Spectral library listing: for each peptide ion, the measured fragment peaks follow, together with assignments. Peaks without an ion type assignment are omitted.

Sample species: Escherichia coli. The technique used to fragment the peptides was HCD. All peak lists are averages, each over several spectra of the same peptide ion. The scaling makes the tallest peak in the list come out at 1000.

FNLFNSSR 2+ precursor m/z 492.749
peak 120.081 1000 (imm. F); peak 158.092 38 (y1-17); peak 175.119 195 (y1); peak 200.139 58 (int(NL-28));
peak 228.134 49 (int(NL)); peak 233.165 44 (int(LF-28)); peak 234.123 111 (a2); peak 245.092 125 (b2-17);
peak 261.159 19 (int(LF)); peak 262.118 424 (b2); peak 262.149 36 (y2); peak 349.183 61 (y3);
peak 358.177 17 (b3-17); peak 446.199 55 (y4-17); peak 463.226 308 (y4); peak 610.294 391 (y5);
peak 706.352 17 (y6-17); peak 723.378 343 (y6); peak 820.394 44 (y7-17); peak 837.421 132 (y7)
Match confidence: 0.99

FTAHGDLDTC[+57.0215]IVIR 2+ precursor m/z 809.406
peak 120.081 139 (imm. F); peak 133.043 99 (imm. C(cam)); peak 175.119 410 (y1); peak 221.128 140 (a2);
peak 231.113 197 (b2-18); peak 249.124 49 (b2); peak 310.115 89 (int(HGD)); peak 429.224 272 (a4);
peak 457.220 139 (b4); peak 514.238 85 (b5); peak 649.829 252 (y11^2+); peak 761.435 327 (y6);
peak 876.461 171 (y7); peak 989.549 263 (y8); peak 1104.569 254 (y9); peak 1161.591 1000 (y10);
peak 1298.651 142 (y11); peak 1369.692 55 (y12)
Match confidence: 0.99